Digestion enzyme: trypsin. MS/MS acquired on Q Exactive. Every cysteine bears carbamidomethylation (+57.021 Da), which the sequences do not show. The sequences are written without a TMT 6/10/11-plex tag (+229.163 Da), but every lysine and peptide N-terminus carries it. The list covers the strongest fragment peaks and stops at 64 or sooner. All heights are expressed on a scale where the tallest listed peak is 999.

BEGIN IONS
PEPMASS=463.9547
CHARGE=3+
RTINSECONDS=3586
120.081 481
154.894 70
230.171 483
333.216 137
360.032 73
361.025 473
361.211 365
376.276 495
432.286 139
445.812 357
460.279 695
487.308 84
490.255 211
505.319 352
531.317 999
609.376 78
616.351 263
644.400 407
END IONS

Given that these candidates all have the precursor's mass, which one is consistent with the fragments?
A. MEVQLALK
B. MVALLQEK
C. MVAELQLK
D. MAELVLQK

Option B.

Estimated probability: 99%
Fragment ions: 230.171 is whole tag, 333.216 is a1, 361.211 is b1, 376.276 is y1, 432.286 is a2, 460.279 is b2, 487.308 is y2-H2O, 505.319 is y2, 531.317 is b3, 616.351 is y3-NH3, 644.400 is b4